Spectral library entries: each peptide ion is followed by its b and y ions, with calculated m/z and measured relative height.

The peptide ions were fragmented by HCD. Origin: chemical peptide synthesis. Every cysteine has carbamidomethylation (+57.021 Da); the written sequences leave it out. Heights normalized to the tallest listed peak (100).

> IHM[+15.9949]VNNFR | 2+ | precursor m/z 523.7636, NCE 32
175.119 7 y1
251.150 63 b2
322.187 2 y2
398.186 9 b3
398.692 1 y6^2
436.230 2 y3
467.222 100 y7^2
550.273 13 y4
649.342 41 y5
796.377 57 y6
933.436 3 y7

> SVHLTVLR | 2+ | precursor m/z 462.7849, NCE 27
175.119 4 y1
187.108 3 b2
288.203 1 y2
324.167 18 b3
369.735 100 y6^2
387.271 2 y3
419.269 4 y7^2
437.251 4 b4
488.319 24 y4
601.403 30 y5
738.462 14 y6

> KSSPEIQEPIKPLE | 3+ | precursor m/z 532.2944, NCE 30
148.060 31 y1
216.134 3 b2
261.145 11 y2
265.134 3 b5^2
303.166 7 b3
321.676 14 b6^2
348.718 75 y6^2
358.197 31 y3
385.706 9 b7^2
400.219 3 b4
450.227 7 b8^2
477.269 2 y8^2
486.292 24 y4
529.262 88 b5
555.295 2 b10^2
599.376 8 y5
619.343 9 b11^2
642.346 57 b6
667.869 1 b12^2
696.429 100 y6
724.411 7 b13^2
770.404 29 b7
825.472 21 y7
899.447 16 b8
953.530 4 y8
1109.584 4 b10

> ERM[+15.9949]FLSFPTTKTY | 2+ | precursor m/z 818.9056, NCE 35
182.081 20 y1
283.129 32 y2
286.151 9 b2
390.689 3 b6^2
411.224 38 y3
433.186 4 b3
464.223 4 b7^2
512.271 12 y4
512.750 3 b8^2
580.255 7 b4
613.319 4 y5
693.339 22 b5
710.372 32 y6
728.369 27 b12^2
754.384 2 y12^2
780.371 36 b6
857.440 5 y7
927.439 100 b7
944.472 4 y8
1024.492 2 b8
1125.540 24 b9
1226.587 24 b10
1354.682 5 b11

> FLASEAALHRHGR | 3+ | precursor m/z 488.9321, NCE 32
175.119 1 y1
261.160 9 b2
369.199 2 y3
459.262 7 y8^2
523.784 4 y9^2
567.300 21 y10^2
602.818 100 y11^2
659.360 15 y12^2

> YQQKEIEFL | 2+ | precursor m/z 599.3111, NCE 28
132.102 39 y1
279.170 100 y2
292.129 51 b2
339.166 2 b5^2
395.708 3 b6^2
408.213 4 y3
420.188 17 b3
460.230 20 b7^2
517.779 2 y8^2
521.297 1 y4
533.764 7 b8^2
548.283 6 b4
650.340 1 y5
677.325 26 b5
778.435 13 y6
790.409 30 b6
906.493 31 y7
919.452 87 b7
1034.552 3 y8
1066.520 15 b8

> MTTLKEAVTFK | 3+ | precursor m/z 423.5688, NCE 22
147.113 5 y1
233.095 9 b2
294.181 4 y2
388.205 1 b7^2
395.229 9 y3
411.740 5 y7^2
468.282 5 y8^2
494.297 3 y4
518.805 53 y9^2
565.334 5 y5
569.329 100 y10^2
575.322 2 b5
694.377 6 y6
775.402 2 b7
822.472 5 y7
935.556 1 y8

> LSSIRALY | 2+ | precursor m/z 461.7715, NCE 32
182.081 24 y1
201.123 17 b2
295.165 2 y2
314.692 1 b6^2
522.303 9 y4
557.341 4 b5
628.378 12 b6
635.388 10 y5
722.420 82 y6
741.462 8 b7
809.452 100 y7